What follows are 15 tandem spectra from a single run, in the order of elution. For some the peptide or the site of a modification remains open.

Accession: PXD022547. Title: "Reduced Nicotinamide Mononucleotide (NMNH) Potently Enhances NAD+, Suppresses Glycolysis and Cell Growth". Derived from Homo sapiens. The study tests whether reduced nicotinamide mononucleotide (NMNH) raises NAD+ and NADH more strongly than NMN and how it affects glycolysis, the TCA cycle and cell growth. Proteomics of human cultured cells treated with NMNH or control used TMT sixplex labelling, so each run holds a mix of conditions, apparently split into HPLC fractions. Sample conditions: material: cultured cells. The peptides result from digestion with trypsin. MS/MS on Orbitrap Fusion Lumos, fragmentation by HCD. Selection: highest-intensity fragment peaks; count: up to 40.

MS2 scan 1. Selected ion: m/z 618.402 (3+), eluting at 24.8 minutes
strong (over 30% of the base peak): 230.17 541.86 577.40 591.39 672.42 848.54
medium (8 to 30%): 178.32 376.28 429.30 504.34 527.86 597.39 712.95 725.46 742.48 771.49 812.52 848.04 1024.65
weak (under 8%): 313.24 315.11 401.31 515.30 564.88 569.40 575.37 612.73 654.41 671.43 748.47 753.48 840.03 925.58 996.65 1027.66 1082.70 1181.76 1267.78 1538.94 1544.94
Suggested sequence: K[TMT6plex]APAQK[TMT6plex]VPAQK[TMT6plex] (confidence 90%); or [TMT6plex]-KAPAQK[TMT6plex]VPAQK[TMT6plex] (confidence 10%)
Neutral mass: 1852.184 Da; Stretches of unproven order: P3-A4
Marked peaks, assuming the first:
mz,ion
230.17,cleaved tag
376.28,y1
401.31,a2
429.30,b2
504.34,y2
541.86,b6++
564.88,y6++
569.40,a4
575.37,y3
591.39,b7++
597.39,b4
612.73,p-NH3+++
654.41,y4-H2O
672.42,y4
712.95,y9++
748.47,y10++
753.48,int(PAQK[TMT6plex]V)
771.49,y5
1082.70,b6

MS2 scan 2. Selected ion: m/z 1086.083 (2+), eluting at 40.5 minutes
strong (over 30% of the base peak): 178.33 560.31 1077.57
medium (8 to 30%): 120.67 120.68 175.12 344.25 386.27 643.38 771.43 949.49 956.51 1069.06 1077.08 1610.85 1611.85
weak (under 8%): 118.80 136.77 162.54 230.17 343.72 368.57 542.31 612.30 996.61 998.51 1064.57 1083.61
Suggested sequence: [TMT6plex]-RQEQIQAMPLADSQAVR picked at isotope +1 (confidence 90%)
Neutral mass: 2170.151 Da (M+1 peak); Stretches of unproven order: Q2-E3, I5-A7, P9-D12, S13-V16
Marked peaks:
mz,ion
175.12,y1
386.27,b1
542.31,y5-H2O
560.31,y5
643.38,b3
771.43,b4
956.51,y9
1077.08,p-NH3++
1077.57,p-NH3++ M+1
1083.61,b7
1610.85,b12
1611.85,b12 M+1

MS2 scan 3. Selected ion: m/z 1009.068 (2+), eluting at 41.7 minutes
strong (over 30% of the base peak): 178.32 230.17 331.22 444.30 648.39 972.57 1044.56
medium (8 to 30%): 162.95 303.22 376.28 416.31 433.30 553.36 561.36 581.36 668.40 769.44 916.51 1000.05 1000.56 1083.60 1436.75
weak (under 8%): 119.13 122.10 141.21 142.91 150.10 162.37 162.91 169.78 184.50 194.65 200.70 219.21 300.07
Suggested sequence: [TMT6plex]-TLHSTFQPNISQGK[TMT6plex] picked at isotope +1 (confidence 99%)
Neutral mass: 2016.121 Da (M+1 peak); Stretches of unproven order: P8-I10
Marked peaks:
mz,ion
230.17,cleaved tag
303.22,a1
331.22,b1
376.28,y1
416.31,a2
433.30,y2
444.30,b2
553.36,a3
561.36,y3
581.36,b3
648.39,y4
668.40,b4
769.44,b5
916.51,b6
972.57,y7
1000.05,p-NH3++
1044.56,b7
1083.60,y8-NH3

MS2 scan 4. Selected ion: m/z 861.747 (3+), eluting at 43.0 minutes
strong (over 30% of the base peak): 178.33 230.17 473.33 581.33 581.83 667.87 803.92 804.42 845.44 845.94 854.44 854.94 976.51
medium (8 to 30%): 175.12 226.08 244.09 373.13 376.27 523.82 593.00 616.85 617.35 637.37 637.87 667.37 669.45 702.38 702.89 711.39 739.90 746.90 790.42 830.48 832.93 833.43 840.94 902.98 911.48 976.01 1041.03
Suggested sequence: [TMT6plex]-ASK[TMT6plex]TAEN[Deamidated]ATSGETLEENEAGD (confidence 75%)
Neutral mass: 2582.219 Da
Marked peaks:
mz,ion
230.17,cleaved tag
244.09,y3-H2O
373.13,y4-H2O
523.82,b6++
581.33,b7++
581.83,b7++ M+1
616.85,b8++
617.35,b8++ M+1
667.37,b9++
667.87,b9++ M+1
702.38,b10-NH3++
702.89,b10-NH3++ M+1
803.92,b12++
804.42,b12++ M+1
845.44,b13-H2O++
845.94,b13-NH3++
854.44,b13++

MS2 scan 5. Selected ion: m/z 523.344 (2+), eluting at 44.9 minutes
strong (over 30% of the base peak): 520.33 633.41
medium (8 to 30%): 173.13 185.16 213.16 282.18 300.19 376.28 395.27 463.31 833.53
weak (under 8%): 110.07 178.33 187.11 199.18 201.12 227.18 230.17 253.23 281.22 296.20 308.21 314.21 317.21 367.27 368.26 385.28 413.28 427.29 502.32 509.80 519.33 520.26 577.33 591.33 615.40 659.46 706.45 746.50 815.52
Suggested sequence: LVSLIGSK[TMT6plex] (confidence 99%)
Neutral mass: 1044.673 Da; Stretches of unproven order: L1-V2
Marked peaks:
mz,ion
173.13,int(SL-CO)
185.16,a2
187.11,int(VS)
199.18,int(LI-CO)
201.12,int(SL)
213.16,b2
227.18,int(LI)
230.17,cleaved tag
282.18,b3-H2O
296.20,int(SLI-H2O)
300.19,b3
308.21,y4-H2O++
314.21,int(SLI)
317.21,y4++
376.28,y1
385.28,a4
395.27,b4-H2O
413.28,b4
463.31,y2
502.32,y3-H2O
520.33,y3
615.40,y4-H2O
633.41,y4
746.50,y5
815.52,y6-H2O
833.53,y6

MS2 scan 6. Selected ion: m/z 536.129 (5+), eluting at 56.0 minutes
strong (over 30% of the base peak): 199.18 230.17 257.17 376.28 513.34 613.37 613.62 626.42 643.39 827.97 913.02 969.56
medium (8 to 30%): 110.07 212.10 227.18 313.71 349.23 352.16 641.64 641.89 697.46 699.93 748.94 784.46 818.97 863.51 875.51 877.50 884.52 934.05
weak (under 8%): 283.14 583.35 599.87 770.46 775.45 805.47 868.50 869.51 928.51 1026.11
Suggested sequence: ILSTIDRELLK[TMT6plex]PNASVALHK[TMT6plex] (confidence 90%)
Neutral mass: 2675.609 Da; Stretches of unproven order: S3-E8, L9-K11, P12-V16
Marked peaks:
mz,ion
110.07,H immonium
199.18,a2
212.10,int(PN)
227.18,b2
230.17,cleaved tag
257.17,y2++
283.14,int(PNA)
313.71,y3++
349.23,y4++
376.28,y1
513.34,y2
583.35,y9++
626.42,y3
697.46,y4
928.51,b8
1026.11,b17++

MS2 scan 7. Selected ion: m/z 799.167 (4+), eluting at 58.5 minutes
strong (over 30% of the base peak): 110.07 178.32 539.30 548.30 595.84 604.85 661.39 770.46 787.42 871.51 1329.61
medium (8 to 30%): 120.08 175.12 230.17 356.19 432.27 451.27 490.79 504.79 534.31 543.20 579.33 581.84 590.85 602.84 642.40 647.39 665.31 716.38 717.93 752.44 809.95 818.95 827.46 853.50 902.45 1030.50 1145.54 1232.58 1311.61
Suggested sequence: [TMT6plex]-TTPLQTHSIIISDQVPSDQDAHQYLR picked at isotope +1 (confidence 99%)
Neutral mass: 3192.639 Da (M+1 peak); Stretches of unproven order: T1-T2, P3-L4, S12-D13, Q14-V15, P16-S17, Y24-L25
Marked peaks:
mz,ion
110.07,H immonium
175.12,y1
230.17,cleaved tag
432.27,b2
451.27,y3
504.79,b7++
539.30,b8-H2O++
548.30,b8++
579.33,y4
595.84,b9-H2O++
604.85,b9++
642.40,b4
661.39,b10++
665.31,y11++
716.38,y5
717.93,b11++
752.44,b5-H2O
770.46,b5
787.42,y6
809.95,b13-H2O++
818.95,b13++
853.50,b6-H2O
871.51,b6
902.45,y7
1030.50,y8
1145.54,y9
1311.61,y11-H2O
1329.61,y11

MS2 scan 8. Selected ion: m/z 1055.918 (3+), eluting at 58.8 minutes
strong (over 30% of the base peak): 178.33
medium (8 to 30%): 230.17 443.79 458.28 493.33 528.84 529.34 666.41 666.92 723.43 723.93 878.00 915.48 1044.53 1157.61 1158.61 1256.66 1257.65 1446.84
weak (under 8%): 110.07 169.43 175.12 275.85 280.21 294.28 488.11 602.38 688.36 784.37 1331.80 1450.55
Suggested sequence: [TMT6plex]-IDK[TMT6plex]AVAFQNPQTHVIENLHAAAYR picked at isotope +1 (confidence 99%)
Neutral mass: 3164.732 Da (M+1 peak); Stretches of unproven order: I1-D2, K3-A4, P10-H13, N17-L18, H19-Y23
Marked peaks:
mz,ion
110.07,H immonium
175.12,y1
230.17,cleaved tag
443.79,b4++
458.28,b2
493.33,b5++
528.84,b6++
529.34,b6++ M+1
602.38,b7++
666.41,b8++
688.36,y6
723.43,b9++
723.93,b9++ M+1
878.00,b12-NH3++
915.48,y8
1044.53,y9
1157.61,y10
1158.61,y10 M+1
1256.66,y11
1331.80,b8

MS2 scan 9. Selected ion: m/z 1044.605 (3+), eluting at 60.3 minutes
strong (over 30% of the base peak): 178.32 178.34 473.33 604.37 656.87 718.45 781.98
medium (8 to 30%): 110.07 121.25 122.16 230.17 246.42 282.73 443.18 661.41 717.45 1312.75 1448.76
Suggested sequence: [TMT6plex]-GQAGGK[TMT6plex]LHIIEVGTPPTGNQPFPK[TMT6plex] picked at isotope +1 (confidence 60%)
Neutral mass: 3130.793 Da (M+1 peak)
Marked peaks:
mz,ion
110.07,H immonium
230.17,cleaved tag
473.33,y2
604.37,b8++
717.45,y4
718.45,y4 M+1
781.98,b11++

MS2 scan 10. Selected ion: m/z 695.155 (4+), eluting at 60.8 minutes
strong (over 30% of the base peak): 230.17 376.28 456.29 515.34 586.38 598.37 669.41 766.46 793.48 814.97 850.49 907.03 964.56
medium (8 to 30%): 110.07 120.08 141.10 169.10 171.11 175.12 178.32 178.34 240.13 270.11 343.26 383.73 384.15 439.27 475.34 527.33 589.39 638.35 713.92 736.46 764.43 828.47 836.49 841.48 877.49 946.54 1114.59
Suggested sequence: [TMT6plex]-LTAAPPSSK[TMT6plex]DTTALPTPAAAPAIR picked at isotope +1 (confidence 99%)
Neutral mass: 2776.591 Da (M+1 peak); Stretches of unproven order: T2-A3, P5-D10, P15-T16, P21-I23
Marked peaks:
mz,ion
141.10,int(AP-CO)
169.10,int(AP)
175.12,y1
230.17,cleaved tag
240.13,int(AAP)
343.26,b1
383.73,y8++
439.27,y4-NH3
456.29,y4
515.34,b3
527.33,y5
586.38,b4
598.37,y6
669.41,y7
713.92,b10++
766.46,y8
814.97,b12++
841.48,b13-H2O++
850.49,b13++
907.03,b14++
946.54,y10-H2O
964.56,y10

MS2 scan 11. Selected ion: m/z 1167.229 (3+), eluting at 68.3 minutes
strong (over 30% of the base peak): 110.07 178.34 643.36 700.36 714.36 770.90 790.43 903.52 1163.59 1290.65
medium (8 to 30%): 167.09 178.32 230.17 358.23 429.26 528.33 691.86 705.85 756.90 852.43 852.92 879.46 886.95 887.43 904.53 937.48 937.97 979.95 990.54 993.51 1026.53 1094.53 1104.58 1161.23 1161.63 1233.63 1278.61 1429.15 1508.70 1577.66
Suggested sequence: [TMT6plex]-QAVDFLSNEGHIYSTVDDDHFK[TMT6plex]STDAE picked at isotope +1 (confidence 99%)
Neutral mass: 3498.665 Da (M+1 peak); Stretches of unproven order: S14-V16, K22-E27
Marked peaks:
mz,ion
110.07,H immonium
230.17,cleaved tag
358.23,b1
429.26,b2
528.33,b3
643.36,b4
705.85,b11-NH3++
714.36,b11++
770.90,b12++
790.43,b5
852.43,b13++
879.46,y6
886.95,b14-H2O++
887.43,b14-NH3++
903.52,b6
937.48,b15-H2O++
937.97,b15-NH3++
979.95,y15++
990.54,b7
1026.53,y7
1104.58,b8
1161.23,p-NH3+++
1163.59,y8
1233.63,b9
1278.61,y9
1290.65,b10
1508.70,y11

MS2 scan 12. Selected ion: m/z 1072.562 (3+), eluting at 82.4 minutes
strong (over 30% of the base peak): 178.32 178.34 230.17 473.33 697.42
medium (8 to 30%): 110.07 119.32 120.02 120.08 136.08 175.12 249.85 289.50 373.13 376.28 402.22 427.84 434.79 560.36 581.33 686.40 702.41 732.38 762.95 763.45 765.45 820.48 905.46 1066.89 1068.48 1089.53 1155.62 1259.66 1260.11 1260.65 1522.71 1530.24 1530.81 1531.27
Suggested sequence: [TMT6plex]-GDGPWYYYETIDK[TMT6plex]ELIDHSPK[TMT6plex] picked at isotope +2 (confidence 90%)
Neutral mass: 3214.664 Da (M+2 peak); Stretches of unproven order: G1-D2, G3-Y7, Y8-I11, K13-D17
Marked peaks:
mz,ion
110.07,H immonium
136.08,Y immonium
230.17,cleaved tag
376.28,y1
402.22,b2
473.33,y2
560.36,y3
697.42,y4
762.95,y9++
763.45,y9++ M+1
820.48,y10++
1068.48,b7

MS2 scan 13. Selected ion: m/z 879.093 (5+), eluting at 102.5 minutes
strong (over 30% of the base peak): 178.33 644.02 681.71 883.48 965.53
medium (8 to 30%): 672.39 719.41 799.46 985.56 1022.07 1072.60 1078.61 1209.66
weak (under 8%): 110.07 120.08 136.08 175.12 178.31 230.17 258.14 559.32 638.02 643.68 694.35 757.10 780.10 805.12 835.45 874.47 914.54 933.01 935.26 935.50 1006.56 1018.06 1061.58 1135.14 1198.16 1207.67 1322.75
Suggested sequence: [TMT6plex]-QLLQSAHK[TMT6plex]ESSFDIILSGLVPGSTTLHSAEILAEIAR picked at isotope +1 (confidence 90%)
Neutral mass: 4390.429 Da (M+1 peak); Stretches of unproven order: Q1-D13, P21-T25, E30-L32, A33-A36
Marked peaks:
mz,ion
110.07,H immonium
120.08,F immonium
175.12,y1
230.17,cleaved tag
258.14,int(LSG)
559.32,y5
644.02,b13+++
681.71,b14+++
719.41,b15+++
757.10,b16+++
805.12,b18+++
874.47,y17-H2O++
883.48,y17++
914.54,y8
933.01,y18++
965.53,b13++
985.56,y9
1018.06,y20++
1022.07,b14++
1061.58,y21++
1072.60,y10
1078.61,b15++
1198.16,b18-H2O++
1209.66,y11
1322.75,y12

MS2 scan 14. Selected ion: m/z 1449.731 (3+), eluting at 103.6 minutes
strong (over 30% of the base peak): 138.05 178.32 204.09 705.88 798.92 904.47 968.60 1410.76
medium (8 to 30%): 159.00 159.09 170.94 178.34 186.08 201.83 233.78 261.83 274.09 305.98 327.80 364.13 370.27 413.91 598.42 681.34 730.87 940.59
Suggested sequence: [TMT6plex]-RVLPC[Carbamidomethyl]IPSEEWPNPPTLQEAGLSHTEVLFVQDLTDE picked at isotope +1 (confidence 55%)
Neutral mass: 4346.171 Da (M+1 peak)
Marked peaks:
mz,ion
159.09,W immonium
364.13,y3
598.42,b3
705.88,b10++
798.92,b11++
904.47,b13++
940.59,a6
968.60,b6
1410.76,b10

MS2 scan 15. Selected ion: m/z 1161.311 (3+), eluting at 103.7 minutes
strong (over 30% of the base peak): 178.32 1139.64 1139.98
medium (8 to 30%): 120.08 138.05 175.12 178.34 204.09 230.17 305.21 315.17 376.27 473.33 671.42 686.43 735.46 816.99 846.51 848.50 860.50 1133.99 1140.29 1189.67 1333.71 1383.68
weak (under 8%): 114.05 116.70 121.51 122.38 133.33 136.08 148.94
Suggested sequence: [TMT6plex]-LTELLK[TMT6plex]QGQYSPM[Oxidation]AIEEQVAVIYAGVR picked at isotope +1 (confidence 85%)
Neutral mass: 3480.911 Da (M+1 peak); Stretches of unproven order: L1-L4, L5-G8, P12-I15, E16-V19, A20-V26
Marked peaks:
mz,ion
136.08,Y immonium
175.12,y1
230.17,cleaved tag
671.42,b8++
686.43,b4
735.46,b9++
816.99,b10++
848.50,y8
860.50,b11++
1139.64,p-CH4SO+++
1139.98,p-CH4SO+++ M+1
1333.71,y12